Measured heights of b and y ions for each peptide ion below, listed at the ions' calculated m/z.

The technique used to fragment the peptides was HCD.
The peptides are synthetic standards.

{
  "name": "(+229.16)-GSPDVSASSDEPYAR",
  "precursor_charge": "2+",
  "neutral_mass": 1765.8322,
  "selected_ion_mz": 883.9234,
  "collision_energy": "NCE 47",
  "mass": [586.303,506.272,175.119,287.192,374.224,635.315,685.372,772.404,246.156,1132.532,1181.543,409.219,843.441,1082.475,924.406,750.342,930.473,1261.575,837.374,1017.505],
  "RelativeIntensity": [100,88,67,42,38,34,16,12,11,7,7,5,5,4,3,2,2,2,1,1],
  "ann": ["b4","y4","y1","b1","b2","y5","b5","b6","y2","b10","y11","y3","b7","y10","y8","y6","b8","b11","y7","b9"]
}

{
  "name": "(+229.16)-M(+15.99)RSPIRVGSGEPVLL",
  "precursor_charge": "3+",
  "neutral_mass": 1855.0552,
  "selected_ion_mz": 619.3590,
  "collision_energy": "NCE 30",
  "mass": [806.446,245.186,708.385,132.102,862.988,618.869,756.911,441.307,662.385,267.157,310.673,643.864,533.307],
  "RelativeIntensity": [100,49,39,17,16,6,6,4,3,2,2,2,1],
  "ann": ["b13 2+","y2","b11 2+","y1","b14 2+","y12 2+","b12 2+","y4","y13 2+","b2 2+","b3 2+","b10 2+","b2"]
}

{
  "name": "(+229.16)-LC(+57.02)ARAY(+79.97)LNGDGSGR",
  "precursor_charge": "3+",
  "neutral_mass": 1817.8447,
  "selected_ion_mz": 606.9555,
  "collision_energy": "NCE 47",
  "mass": [376.194,175.119,503.285,343.254,662.285,365.715,548.242,574.322,522.749,232.140,775.369,319.172,491.221,401.234,579.291,722.336,636.312,664.823,1018.399,1089.436],
  "RelativeIntensity": [100,45,24,22,15,13,13,13,10,9,9,6,6,5,5,5,4,3,2,2],
  "ann": ["y4","y1","b2","b1","y7","b4 2+","y6","b3","b6 2+","y2","y8","y3","y5","b5 2+","b7 2+","b10 2+","b8 2+","b9 2+","y9","y10"]
}

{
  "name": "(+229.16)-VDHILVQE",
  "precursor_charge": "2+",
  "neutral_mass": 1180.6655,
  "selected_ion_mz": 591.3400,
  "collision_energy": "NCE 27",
  "mass": [404.250,517.813,453.784,906.561,276.119,807.493,347.708,694.409,581.324,375.187,488.271,444.266],
  "RelativeIntensity": [100,84,79,61,53,49,48,29,27,24,7,5],
  "ann": ["b5 2+","b7 2+","b6 2+","b6","y2","b5","b4 2+","b4","b3","y3","y4","b2"]
}

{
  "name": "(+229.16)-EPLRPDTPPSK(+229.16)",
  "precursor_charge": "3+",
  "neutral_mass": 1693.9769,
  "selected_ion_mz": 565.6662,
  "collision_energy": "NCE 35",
  "mass": [469.269,657.413,560.361,359.213,758.461,329.210,363.229,519.793,668.893,376.276,569.350,280.684,463.308,456.266,970.541,937.530,568.319,660.361],
  "RelativeIntensity": [100,29,28,24,21,16,14,12,9,7,6,5,5,4,3,2,1,1],
  "ann": ["b6 2+","y4","y3","b1","y5","y4 2+","b4 2+","b7 2+","y10 2+","y1","b3","y3 2+","y2","b2","y7","b6","b8 2+","b10 2+"]
}

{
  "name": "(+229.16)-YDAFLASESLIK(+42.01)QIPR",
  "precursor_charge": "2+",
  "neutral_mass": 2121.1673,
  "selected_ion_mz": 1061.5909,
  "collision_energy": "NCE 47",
  "mass": [508.260,579.298,726.366,272.172,175.119,393.234,839.450,910.487,385.256,996.620,997.519,1126.562,1213.594,513.314,683.420,796.504,1212.695,1283.732,1396.816,1614.921],
  "RelativeIntensity": [100,36,36,29,22,20,18,10,7,4,4,4,4,3,3,2,2,1,1,1],
  "ann": ["b2","b3","b4","y2","y1","b1","b5","b6","y3","y8","b7","b8","b9","y4","y5","y6","y10","y11","y12","y14"]
}

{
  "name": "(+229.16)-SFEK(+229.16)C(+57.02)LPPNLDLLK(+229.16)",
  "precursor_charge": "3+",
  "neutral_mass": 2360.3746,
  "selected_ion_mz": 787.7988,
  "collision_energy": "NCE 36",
  "mass": [612.347,555.805,569.855,1138.703,602.444,1041.651,376.276,880.476,1223.686,489.360,717.471,1110.602,660.873,766.421,830.555,944.598,475.789,593.313,937.018,822.963,317.202,521.329,950.571,885.042,464.271,949.563,993.560,1023.097,1251.787,1417.791],
  "RelativeIntensity": [100,73,67,61,38,38,36,29,27,23,23,19,18,16,12,12,7,7,7,6,5,5,5,4,3,3,3,3,3,2],
  "ann": ["b6 2+","b5 2+","y8 2+","y8","y3","y7","y1","b11 2+","b6","y2","y4","b5","b7 2+","b9 2+","y5","y6","b4 2+","b3","b12 2+","b10 2+","b1","y7 2+","b4","y11 2+","b2","y12 2+","b13 2+","y13 2+","y9","b8"]
}